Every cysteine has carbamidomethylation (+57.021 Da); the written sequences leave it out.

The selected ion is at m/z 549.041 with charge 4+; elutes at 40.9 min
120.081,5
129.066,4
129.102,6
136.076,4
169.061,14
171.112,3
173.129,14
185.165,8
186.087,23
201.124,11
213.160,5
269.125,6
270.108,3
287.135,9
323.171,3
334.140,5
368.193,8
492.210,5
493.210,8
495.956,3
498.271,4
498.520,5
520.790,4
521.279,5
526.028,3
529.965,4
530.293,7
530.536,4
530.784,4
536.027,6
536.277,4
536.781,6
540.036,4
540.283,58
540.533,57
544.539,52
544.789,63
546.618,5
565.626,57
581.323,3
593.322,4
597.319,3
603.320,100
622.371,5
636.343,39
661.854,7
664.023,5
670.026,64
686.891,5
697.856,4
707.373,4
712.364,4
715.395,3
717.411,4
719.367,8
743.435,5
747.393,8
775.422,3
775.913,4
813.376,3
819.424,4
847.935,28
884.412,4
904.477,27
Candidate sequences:
1. GQTVLGSIDHLYTGSGYRIR (confident)
Chemical formula: C96H153N29O30 | Theoretical neutral mass: 2192.1338 Da | Intensity explained: 68% | Bonds covered: 10 of 19 | Observed mass: 2192.135 Da
What each peak is: 603.320 -> y(16)(3+), 670.026 -> y(18)(3+), 544.789 -> prec-NH3(4+), 565.626 -> y(15)(3+), 544.539 -> prec-H2O(4+), 636.343 -> y(17)(3+), 847.935 -> y(15)(2+), 904.477 -> y(16)(2+), 186.087 -> b(2), 173.129 -> int(TV-CO), 169.061 -> b(2)-NH3, 201.124 -> int(TV), 287.135 -> b(3), 719.367 -> y(12)(2+), 368.193 -> b(4)-H2O, 185.165 -> int(VL-CO), 661.854 -> y(11)(2+), 269.125 -> b(3)-H2O, 536.781 -> y(9)(2+), 213.160 -> int(VL), 546.618 -> y(14)(3+), 775.913 -> y(13)(2+), 819.424 -> y(14)(2+), 593.322 -> y(10)(2+), 136.076 -> immonium Y, 270.108 -> b(3)-NH3, 171.112 -> int(LG)

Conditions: Sample details: run type: standard. Fragment ions were generated by HCD. Material: synthetic peptides.